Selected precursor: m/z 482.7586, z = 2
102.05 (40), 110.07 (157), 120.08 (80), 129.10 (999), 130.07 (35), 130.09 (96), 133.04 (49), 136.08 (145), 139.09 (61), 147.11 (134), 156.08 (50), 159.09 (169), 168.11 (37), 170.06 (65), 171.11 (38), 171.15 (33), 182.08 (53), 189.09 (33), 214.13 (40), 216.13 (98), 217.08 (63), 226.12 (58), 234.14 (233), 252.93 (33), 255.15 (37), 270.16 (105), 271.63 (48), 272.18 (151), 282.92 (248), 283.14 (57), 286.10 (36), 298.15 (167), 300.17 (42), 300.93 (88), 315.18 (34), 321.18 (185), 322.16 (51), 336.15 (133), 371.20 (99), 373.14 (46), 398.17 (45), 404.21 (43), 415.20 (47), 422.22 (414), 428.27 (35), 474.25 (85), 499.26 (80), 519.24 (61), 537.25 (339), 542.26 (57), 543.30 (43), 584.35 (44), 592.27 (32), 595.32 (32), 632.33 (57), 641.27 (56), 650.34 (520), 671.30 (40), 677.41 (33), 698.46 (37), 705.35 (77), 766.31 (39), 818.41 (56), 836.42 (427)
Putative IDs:
1. KWIDTSSK [99%]
Mods: none; Chemical formula: C43H69N11O14; Precursor mass error: +0.1 ppm; Share of listed intensity explained: 64%; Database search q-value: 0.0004; From protein: Large ribosomal subunit protein uL3 (rpl-3, P50880); Protein positions: 363-370; Organism: Caenorhabditis elegans; Specificity: one end was not made by the enzyme; Order not fixed by the main ion series: none
Fragment matches: 147.11 [y1]; 234.14 [y2]; 321.18 [y3]; 422.22 [y4]; 537.25 [y5]; 650.34 [y6]; 836.42 [y7]; 315.18 [b2]; 428.27 [b3]; 543.30 [b4]; 818.41 [b7]; 129.10 [y1-H2O]; 130.09 [y1-NH3]; 216.13 [y2-H2O]; 404.21 [y4-H2O]; 519.24 [y5-H2O]; 632.33 [y6-H2O]; 298.15 [b2-NH3]; 474.25 [parent-NH3++]; 189.09 [TS internal]; 217.08 [DT internal]; 272.18 [WI-CO internal]; 300.17 [WI internal]; 415.20 [WID internal]; 159.09 [immonium W]

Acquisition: The specimen is from Caenorhabditis elegans. Recorded for this sample: strain: syp-4::ha(ie29); gfp::cosa-1(meIs8); genotype: HA-tagged SYP-4, GFP-tagged COSA-1; material: meiotic nuclei from germline; time: young adult (48 hours after L1); medium: peptone-enriched nematode growth medium with E. coli OP50; treatment: bait: anti-HA antibody (SYP-4::HA); extract: anti-HA immunoprecipitation, in-gel digestion. Digestion enzyme: chymotrypsin.